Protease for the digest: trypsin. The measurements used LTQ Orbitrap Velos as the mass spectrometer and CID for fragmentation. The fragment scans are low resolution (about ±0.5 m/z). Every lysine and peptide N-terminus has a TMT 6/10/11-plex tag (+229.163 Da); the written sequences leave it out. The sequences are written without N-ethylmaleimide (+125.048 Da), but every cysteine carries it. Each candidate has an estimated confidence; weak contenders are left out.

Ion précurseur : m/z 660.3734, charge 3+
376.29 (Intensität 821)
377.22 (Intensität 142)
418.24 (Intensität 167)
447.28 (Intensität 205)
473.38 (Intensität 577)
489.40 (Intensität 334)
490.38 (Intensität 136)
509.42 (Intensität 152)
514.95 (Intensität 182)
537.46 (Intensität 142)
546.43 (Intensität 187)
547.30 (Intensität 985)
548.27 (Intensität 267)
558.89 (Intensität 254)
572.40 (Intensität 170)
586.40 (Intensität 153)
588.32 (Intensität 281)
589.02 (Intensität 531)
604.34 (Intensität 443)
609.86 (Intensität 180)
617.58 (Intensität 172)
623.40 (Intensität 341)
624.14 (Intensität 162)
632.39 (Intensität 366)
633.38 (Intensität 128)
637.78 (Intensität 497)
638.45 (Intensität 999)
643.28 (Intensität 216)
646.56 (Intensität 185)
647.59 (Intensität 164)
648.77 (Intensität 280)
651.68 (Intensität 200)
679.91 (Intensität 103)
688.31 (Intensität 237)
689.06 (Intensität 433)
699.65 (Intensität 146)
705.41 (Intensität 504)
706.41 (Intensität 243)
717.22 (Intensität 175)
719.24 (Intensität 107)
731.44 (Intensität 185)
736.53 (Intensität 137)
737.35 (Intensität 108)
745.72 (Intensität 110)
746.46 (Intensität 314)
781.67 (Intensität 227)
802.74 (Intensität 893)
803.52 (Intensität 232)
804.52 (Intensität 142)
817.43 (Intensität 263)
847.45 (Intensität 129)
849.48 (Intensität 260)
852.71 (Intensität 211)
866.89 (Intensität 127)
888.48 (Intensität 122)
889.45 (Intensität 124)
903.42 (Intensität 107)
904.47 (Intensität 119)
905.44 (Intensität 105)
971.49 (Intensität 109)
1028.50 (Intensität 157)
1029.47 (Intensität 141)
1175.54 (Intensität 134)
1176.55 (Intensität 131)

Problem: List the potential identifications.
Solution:
#1 TECGLLGFVTDLK: 99%

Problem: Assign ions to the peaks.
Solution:
376.29	y(1)
489.40	y(2)
604.34	y(3)
705.41	y(4)
804.52	y(5)
646.56	y(10)++
971.49	b(6)
1028.50	b(7)
514.95	b(7)++
1175.54	b(8)
588.32	b(8)++
637.78	b(9)++
802.74	b(12)++
586.40	y(3)-H2O
688.31	b(3) or b(10)++
377.22	y(1) iso1
490.38	y(2) iso1
706.41	y(4) iso1